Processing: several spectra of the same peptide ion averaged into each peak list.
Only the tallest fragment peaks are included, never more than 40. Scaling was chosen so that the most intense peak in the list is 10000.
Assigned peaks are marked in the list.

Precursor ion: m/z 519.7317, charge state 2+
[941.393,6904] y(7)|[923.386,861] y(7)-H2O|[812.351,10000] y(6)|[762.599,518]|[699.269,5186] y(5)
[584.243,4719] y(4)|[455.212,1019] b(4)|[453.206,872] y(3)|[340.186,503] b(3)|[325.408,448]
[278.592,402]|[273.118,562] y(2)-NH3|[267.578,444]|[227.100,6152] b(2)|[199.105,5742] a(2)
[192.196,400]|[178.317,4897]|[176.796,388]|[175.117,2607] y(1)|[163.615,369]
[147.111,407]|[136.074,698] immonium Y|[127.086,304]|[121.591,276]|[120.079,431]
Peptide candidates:
* PELDMYDR (prob. 99%)
Molecular formula: C44H67N11O16S | Matched intensity: 83% | Backbone bonds with an ion: 6 of 7 | From protein: Glucose-1-phosphate adenylyltransferase (glgC, P0A6V1) | Position in protein: 295-302 | Organism: Escherichia coli

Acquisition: The sample was prepared from Escherichia coli. How were the ions fragmented? By HCD.